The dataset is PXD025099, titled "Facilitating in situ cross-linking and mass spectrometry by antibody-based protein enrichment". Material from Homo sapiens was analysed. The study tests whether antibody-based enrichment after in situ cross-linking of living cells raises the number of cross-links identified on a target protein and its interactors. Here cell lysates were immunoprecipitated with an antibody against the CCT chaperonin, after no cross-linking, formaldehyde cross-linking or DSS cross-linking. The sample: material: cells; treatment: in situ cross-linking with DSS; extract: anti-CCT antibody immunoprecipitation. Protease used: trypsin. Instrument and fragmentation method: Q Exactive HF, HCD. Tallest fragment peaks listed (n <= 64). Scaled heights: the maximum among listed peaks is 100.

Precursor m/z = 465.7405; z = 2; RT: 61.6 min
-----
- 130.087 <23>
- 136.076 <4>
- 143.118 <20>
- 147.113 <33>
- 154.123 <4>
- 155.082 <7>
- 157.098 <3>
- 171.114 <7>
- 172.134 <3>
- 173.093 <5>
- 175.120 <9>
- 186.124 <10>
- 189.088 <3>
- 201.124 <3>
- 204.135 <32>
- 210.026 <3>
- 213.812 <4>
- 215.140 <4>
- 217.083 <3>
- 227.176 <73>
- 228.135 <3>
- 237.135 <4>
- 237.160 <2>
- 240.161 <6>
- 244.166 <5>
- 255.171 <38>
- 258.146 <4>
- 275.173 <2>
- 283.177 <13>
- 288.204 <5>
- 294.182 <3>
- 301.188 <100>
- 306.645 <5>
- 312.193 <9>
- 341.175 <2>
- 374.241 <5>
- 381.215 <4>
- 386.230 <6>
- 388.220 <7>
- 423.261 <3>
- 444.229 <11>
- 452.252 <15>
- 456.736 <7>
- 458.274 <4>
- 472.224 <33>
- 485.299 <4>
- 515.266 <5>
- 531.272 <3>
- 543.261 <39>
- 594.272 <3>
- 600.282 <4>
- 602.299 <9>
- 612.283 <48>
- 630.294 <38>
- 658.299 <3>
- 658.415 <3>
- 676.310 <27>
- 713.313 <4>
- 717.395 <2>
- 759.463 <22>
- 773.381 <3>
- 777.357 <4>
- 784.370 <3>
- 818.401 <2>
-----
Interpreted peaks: y1-17 = 130.087 | y1 = 147.113 | internal PG = 155.082 | internal GV = 157.098 | y2-18 = 186.124 | y2 = 204.135 | y3-18 = 283.177 | y3 = 301.188 | y4 = 388.220 | a4 = 444.229 | parent-18^2 = 456.736 | b4 = 472.224 | a5 = 515.266 | b5 = 543.261 | a6 = 602.299 | b6-18 = 612.283 | b6 = 630.294 | b8 = 784.370
First choice: WGVEASPGK - 0.80